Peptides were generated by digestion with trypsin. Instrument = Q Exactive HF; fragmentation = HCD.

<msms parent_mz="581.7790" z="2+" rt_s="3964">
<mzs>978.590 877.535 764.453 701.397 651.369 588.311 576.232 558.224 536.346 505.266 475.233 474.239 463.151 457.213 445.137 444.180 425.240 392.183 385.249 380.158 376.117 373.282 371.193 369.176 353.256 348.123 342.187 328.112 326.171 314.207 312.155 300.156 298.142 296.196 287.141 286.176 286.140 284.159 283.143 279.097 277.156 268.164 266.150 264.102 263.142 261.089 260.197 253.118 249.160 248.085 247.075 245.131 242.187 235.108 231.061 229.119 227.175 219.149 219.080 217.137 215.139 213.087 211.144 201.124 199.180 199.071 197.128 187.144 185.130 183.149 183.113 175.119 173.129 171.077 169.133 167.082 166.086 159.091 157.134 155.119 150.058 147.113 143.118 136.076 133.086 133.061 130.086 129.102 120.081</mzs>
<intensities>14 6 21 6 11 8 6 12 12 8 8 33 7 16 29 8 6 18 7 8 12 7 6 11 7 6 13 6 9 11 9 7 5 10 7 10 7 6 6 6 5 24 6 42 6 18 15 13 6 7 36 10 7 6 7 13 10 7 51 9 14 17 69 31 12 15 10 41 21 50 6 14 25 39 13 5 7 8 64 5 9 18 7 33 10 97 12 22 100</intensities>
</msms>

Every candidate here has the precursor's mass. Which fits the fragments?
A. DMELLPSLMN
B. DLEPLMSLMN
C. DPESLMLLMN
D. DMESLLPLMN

DMESLLPLMN, candidate D. Counting the matched b and y ions gives 4 for A, 3 for B, 3 for C and 7 for D.

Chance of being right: 99%
Fragment ions:
* 133.061 = y1
* 264.102 = y2
* 474.239 = y4
* 247.075 = b2
* 376.117 = b3
* 463.151 = b4
* 576.232 = b5
* 457.213 = y4-NH3
* 445.137 = b4-H2O
* 558.224 = b5-H2O
* 219.080 = a2
* 348.123 = a3
* 296.196 = internal-SLL-H2O
* 314.207 = internal-SLL
* 342.187 = internal-PLM